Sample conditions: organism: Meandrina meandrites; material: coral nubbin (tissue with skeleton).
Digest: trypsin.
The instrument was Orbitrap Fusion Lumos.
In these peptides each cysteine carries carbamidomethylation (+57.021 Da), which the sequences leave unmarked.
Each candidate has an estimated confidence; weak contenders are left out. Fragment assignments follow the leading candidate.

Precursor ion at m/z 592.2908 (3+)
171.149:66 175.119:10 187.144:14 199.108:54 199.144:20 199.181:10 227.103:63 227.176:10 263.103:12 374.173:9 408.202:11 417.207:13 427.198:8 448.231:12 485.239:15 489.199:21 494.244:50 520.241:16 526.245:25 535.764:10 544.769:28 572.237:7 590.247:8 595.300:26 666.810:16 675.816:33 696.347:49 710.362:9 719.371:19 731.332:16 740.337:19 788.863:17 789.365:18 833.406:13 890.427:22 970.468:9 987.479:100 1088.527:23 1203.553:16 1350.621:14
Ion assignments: 175.119: y1+ +R; 448.231: y3+ +SW; 595.300: y4+ +F; 696.347: y5+ +T; 833.406: y6+ +H; 417.207: y6++; 890.427: y7+ +G; 987.479: y8+ +P; 494.244: y8++; 1088.527: y9+ +T; 544.769: y9++; 1203.553: y10+ +D; 1350.621: y11+ +F; 675.816: y11++; 740.337: y12++ +E; 788.863: y13++ +P; 526.245: y13+++; 199.144: b2+ +VV; 408.202: y6-H2O++; 485.239: y8-H2O++; 535.764: y9-H2O++; 666.810: y11-H2O++; 731.332: y12-H2O++; 171.149: a2+; 199.108: internal-TP; 227.103: internal-PE; 263.103: internal-FD; 374.173: internal-PEF; 489.199: internal-PEFD; 590.247: internal-PEFDT; 789.365: y13++ iso1
Possible identities: {"VVPEFDTPGHTFSWR": "high"}
PTMs: none
Molecular formula: C83H115N21O23
Monoisotopic mass: 1773.8475 Da
Precursor error: +1.7 ppm
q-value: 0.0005